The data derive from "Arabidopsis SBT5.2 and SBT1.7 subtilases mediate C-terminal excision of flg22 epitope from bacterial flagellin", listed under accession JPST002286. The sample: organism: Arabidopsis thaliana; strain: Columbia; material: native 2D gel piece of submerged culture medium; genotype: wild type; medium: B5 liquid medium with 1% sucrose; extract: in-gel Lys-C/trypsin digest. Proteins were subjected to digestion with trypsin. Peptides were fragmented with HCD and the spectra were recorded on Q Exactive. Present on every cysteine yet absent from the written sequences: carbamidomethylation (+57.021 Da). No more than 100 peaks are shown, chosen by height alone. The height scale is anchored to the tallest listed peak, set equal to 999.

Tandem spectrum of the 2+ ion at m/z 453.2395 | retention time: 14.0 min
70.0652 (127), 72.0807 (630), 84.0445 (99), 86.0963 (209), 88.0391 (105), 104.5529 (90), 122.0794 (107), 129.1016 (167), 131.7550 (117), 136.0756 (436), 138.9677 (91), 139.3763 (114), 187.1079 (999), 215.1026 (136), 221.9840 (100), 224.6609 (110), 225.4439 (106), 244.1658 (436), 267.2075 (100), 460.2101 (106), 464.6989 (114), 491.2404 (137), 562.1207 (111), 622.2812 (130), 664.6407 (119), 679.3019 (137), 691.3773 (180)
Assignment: DVYQGVPK
P(correct): 0.80
Observed mass: 904.464 Da
Matched peaks: 244.1658 y2, 691.3773 y6, 215.1026 b2, 129.1016 y1-H2O, 88.0391 a1, 187.1079 a2, 70.0652 imm. P, 72.0807 imm. V, 84.0445 imm. Q-NH3, 136.0756 imm. Y